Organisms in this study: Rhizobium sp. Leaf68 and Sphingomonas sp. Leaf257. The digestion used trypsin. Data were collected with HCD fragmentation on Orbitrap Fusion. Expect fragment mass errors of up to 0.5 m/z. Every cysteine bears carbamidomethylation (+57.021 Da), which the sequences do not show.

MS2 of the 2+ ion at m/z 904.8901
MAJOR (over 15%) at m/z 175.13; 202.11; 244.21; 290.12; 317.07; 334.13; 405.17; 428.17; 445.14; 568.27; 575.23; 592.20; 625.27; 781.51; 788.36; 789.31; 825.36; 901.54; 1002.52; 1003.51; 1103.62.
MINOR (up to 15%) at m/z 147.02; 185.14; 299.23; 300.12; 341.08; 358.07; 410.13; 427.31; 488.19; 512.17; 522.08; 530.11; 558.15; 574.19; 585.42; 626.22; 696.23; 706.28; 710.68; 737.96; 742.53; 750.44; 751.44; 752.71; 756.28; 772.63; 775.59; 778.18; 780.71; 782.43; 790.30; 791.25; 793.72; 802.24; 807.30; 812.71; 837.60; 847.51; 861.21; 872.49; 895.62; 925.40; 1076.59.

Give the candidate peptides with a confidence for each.
- SNDQFNTTIYGYDDR - 99%

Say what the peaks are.
175.13,y1
290.12,y2
405.17,y3
568.27,y4
625.27,y5
788.36,y6
901.54,y7
1002.52,y8
1103.62,y9
202.11,b2
317.07,b3
445.14,b4
592.20,b5
706.28,b6
807.30,b7
185.14,b2-NH3
428.17,b4-NH3
574.19,b5-H2O
575.23,b5-NH3
626.22,y5 13C

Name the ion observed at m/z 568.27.
The ion at m/z 568.27 is y4, corresponding to the last 4 residues (YDDR), charge 1+.

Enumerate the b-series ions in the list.
b2, b3, b4, b5, b6 and b7.

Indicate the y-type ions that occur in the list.
y1, y2, y3, y4, y5, y6, y7, y8 and y9.

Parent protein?
FdhF/YdeP family oxidoreductase (HKX05_07775, A0A7Y7QSN9, Sphingomonas sanguinis), residues 654 to 668; it is shared, with other genes numbering 4.